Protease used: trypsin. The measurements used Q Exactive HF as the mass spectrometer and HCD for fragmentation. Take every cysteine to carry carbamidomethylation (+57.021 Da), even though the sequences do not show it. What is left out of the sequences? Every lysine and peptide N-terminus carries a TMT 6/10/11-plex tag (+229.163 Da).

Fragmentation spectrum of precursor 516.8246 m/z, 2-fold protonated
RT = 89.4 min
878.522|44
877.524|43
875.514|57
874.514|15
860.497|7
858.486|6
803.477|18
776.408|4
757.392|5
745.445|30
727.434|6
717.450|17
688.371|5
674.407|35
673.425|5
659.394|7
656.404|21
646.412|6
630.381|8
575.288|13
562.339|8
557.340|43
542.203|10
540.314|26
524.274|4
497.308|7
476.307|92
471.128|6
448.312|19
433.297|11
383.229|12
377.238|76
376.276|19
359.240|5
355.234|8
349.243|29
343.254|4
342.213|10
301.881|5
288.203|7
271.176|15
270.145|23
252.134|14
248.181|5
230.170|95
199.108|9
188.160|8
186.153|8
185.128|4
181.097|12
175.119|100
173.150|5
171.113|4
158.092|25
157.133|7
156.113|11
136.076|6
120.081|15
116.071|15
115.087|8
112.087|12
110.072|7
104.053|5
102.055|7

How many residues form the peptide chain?
7 residues long.

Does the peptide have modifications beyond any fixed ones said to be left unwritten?
None.

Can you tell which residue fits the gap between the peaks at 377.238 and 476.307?
The step is 99.069; valine (V) has residue mass 99.068 and matches it.

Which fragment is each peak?
175.119 is y1 | 288.203 is y2 | 359.240 is y3 | 557.340 is y5 | 656.404 is y6 | 377.238 is b1 | 476.307 is b2 | 674.407 is b4 | 745.445 is b5 | 158.092 is y1-NH3 | 271.176 is y2-NH3 | 342.213 is y3-NH3 | 540.314 is y5-NH3 | 727.434 is b5-H2O | 349.243 is a1 | 448.312 is a2 | 646.412 is a4 | 717.450 is a5 | 157.133 is internal-AL-CO | 171.113 is internal-PT-CO | 181.097 is internal-PT-H2O | 185.128 is internal-AL | 199.108 is internal-PT | 252.134 is internal-PTA-H2O | 270.145 is internal-PTA | 383.229 is internal-PTAL | 112.087 is imm. R-NH3 | 120.081 is imm. F | 230.170 is tag ion

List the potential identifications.
1. FVPTALR (fairly high)

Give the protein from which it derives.
WW domain-binding protein 11 (Wbp11, Q923D5), residues 578 to 584 (not unique: other genes encoding it, 2).

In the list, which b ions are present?
b1, b2, b4 and b5.

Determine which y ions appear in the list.
y1, y2, y3, y5 and y6.

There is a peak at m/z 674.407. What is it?
The ion b4 gives the peak at m/z 674.407; it corresponds to the first 4 residues (FVPT), charge 1+.